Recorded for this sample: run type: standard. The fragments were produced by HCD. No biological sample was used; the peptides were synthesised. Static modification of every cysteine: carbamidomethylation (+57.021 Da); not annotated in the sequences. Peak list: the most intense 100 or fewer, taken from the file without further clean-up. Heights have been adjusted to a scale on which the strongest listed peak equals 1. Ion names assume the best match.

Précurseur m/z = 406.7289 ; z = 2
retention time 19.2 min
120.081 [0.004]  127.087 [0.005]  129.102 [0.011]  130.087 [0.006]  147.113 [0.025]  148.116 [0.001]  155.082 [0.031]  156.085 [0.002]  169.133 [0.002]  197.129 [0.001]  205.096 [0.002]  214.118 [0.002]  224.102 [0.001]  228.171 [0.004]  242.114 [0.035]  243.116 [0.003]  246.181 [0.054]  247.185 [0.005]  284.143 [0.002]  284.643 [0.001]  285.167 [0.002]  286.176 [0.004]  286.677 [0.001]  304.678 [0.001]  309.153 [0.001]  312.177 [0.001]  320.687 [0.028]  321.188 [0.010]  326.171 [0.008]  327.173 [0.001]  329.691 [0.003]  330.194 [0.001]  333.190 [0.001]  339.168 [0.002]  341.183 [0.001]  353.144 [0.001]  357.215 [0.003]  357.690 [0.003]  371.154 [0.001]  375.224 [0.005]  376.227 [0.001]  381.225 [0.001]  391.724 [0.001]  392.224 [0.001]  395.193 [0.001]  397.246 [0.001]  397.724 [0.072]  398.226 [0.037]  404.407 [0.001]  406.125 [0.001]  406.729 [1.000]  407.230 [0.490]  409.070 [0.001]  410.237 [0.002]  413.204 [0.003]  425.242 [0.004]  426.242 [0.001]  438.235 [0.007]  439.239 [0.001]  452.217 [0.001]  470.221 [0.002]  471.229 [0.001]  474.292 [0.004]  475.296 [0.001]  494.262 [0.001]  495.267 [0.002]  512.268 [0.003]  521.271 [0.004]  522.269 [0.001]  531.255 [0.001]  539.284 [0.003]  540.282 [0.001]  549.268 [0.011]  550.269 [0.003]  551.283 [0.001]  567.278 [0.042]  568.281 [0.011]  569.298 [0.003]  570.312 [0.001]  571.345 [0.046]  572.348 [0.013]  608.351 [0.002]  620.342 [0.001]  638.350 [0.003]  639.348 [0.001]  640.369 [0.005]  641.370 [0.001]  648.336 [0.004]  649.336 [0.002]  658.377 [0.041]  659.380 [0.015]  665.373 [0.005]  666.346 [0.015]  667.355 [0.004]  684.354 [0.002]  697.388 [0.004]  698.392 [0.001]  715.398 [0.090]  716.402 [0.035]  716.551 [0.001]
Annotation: y1 +K at 147.113 | y2 +V at 246.181 | y3 +E at 375.224 | y4 +V at 474.292 | y5 +P at 571.345 | y5 2+ at 286.176 | y6 +S at 658.377 | y6 2+ at 329.691 | y7 +G at 715.398 | b2 +PG at 155.082 | b3 +S at 242.114 | b4 +P at 339.168 | b5 +V at 438.235 | b6 +E at 567.278 | b7 +V at 666.346 | y1-H2O at 129.102 | y1-NH3 at 130.087 | y2-H2O at 228.171 | y3-H2O at 357.215 | y6-H2O at 640.369 | y6-H2O 2+ at 320.687 | y7-H2O at 697.388 | b3-H2O at 224.102 | b6-H2O at 549.268 | b7-H2O at 648.336 | a2 at 127.087 | a3 at 214.118 | a5 at 410.237 | a6 at 539.284 | a7 at 638.350 | parent-H2O 2+ at 397.724 | parent 2+ at 406.729 | internal-PV-CO at 169.133 | internal-PV at 197.129 | internal-PVE at 326.171 | internal-GSPV at 341.183 | internal-SPVE at 413.204 | internal-PVEV at 425.242 | y1 isotope at 148.116 | b2 isotope at 156.085 | b3 isotope at 243.116 | y2 isotope at 247.185 | y5 2+ isotope at 286.677 | y6-H2O 2+ isotope at 321.188 | internal-PVE isotope at 327.173 | y6 2+ isotope at 330.194 | y3 isotope at 376.227 | parent-H2O 2+ isotope at 398.226 | parent 2+ isotope at 407.230 | internal-PVEV isotope at 426.242 | b5 isotope at 439.239 | y4 isotope at 475.296 | a6 isotope at 540.282 | b6-H2O isotope at 550.269 | b6 isotope at 568.281 | y5 isotope at 572.348 | y6-H2O isotope at 641.370 | b7-H2O isotope at 649.336 | y6 isotope at 659.380 | b7 isotope at 667.355 | y7-H2O isotope at 698.392 | y7 isotope at 716.402
Peptide matches:
1. PGSPVEVK, probability 0.99
Chemical formula: C36H61N9O12; Theoretical neutral mass: 811.4440 Da; Intensity explained: 97%; Neutral mass: 811.443 Da